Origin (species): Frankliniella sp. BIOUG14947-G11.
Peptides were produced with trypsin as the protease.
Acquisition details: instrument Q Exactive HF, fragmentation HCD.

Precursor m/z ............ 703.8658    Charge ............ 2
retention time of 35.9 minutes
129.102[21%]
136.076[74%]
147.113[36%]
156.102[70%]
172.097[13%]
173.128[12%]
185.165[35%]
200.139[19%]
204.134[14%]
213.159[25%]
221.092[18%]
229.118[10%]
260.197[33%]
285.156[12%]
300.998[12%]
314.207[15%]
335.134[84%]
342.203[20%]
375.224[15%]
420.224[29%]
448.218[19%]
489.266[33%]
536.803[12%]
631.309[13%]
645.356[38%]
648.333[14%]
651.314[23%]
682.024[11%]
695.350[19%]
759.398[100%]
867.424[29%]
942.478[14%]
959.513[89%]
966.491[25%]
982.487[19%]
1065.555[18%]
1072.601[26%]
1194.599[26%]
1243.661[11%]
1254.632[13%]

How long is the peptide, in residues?
Residue count: 12.

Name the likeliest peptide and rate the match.
1. YGNLK(lac)NGVNDIK (90%)

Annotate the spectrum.
129.102 y1-18; 136.076 imm. Y; 147.113 y1; 221.092 b2; 229.118 internal-DI; 260.197 y2; 285.156 internal-GNL; 314.207 internal-LK(lac); 335.134 b3; 375.224 y3; 420.224 a4; 448.218 b4; 489.266 y4; 536.803 y9^2+; 631.309 b5-17; 645.356 y6; 648.333 b5; 695.350 prec-17^2+; 759.398 y7; 959.513 y8; 1072.601 y9; 1243.661 y11

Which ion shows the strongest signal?
At m/z 759.398: y7, corresponding to the last 7 residues (NGVNDIK), charge 1+.

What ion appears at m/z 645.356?
For m/z 645.356, the assignment is y6: the last 6 residues (GVNDIK), charge 1+.

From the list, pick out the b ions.
b2, b3, b4 and b5.